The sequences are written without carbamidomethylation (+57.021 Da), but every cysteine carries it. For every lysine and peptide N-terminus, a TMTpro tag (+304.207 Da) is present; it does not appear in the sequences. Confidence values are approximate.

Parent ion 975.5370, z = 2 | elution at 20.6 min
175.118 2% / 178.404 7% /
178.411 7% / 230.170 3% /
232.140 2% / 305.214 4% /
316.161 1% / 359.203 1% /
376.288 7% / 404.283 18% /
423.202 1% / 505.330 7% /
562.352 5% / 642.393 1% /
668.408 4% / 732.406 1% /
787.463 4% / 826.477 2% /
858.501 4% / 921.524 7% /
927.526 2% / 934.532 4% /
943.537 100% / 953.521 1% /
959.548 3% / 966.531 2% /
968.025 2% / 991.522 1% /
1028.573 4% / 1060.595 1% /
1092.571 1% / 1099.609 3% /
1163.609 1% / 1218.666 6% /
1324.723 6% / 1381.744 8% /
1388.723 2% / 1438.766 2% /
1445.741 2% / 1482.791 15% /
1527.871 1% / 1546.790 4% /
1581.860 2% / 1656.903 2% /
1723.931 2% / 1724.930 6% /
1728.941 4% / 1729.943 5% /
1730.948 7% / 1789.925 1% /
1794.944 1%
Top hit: VTGPQATTGTPLVTM[+15.9949]R
Match confidence: 99%
Mods: oxidation on M15; Chemical formula: C77[13C]7H145N21[15N]2O27S; Monoisotopic mass: 1949.0577 Da; Share of listed intensity explained: 77%; Bonds covered: 10 of 15; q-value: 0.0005; Organism: Homo sapiens; Order not fixed by the main ion series: P4-Q5, G9-T10, P11-V13, T14-M15
Ions assigned: y(1) = 175.118; tag ion = 305.214; y(3)-CH4SO = 359.203; a(1) = 376.288; b(1) = 404.283; y(3) = 423.202; b(2) = 505.330; b(3) = 562.352; y(6)-CH4SO = 668.408; y(6) = 732.406; b(5) = 787.463; y(8)-CH4SO = 826.477; b(6) = 858.501; y(9)-CH4SO = 927.526; precursor-CH4SO 2+ = 943.537; b(7) = 959.548; precursor-H2O 2+ = 966.531; y(9) = 991.522; y(10)-CH4SO = 1028.573; b(8) = 1060.595; y(10) = 1092.571; b(9)-H2O = 1099.609; y(11) = 1163.609; b(10) = 1218.666; y(13)-CH4SO = 1324.723; y(14)-CH4SO = 1381.744; y(13) = 1388.723; y(14) = 1445.741; y(15)-CH4SO = 1482.791; b(13) = 1527.871; y(15) = 1546.790

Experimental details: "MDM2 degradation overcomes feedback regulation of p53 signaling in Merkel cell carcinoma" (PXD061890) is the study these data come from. The sample is from Homo sapiens. The digest was prepared with trypsin. Acquisition details: instrument Orbitrap Fusion Lumos, fragmentation HCD.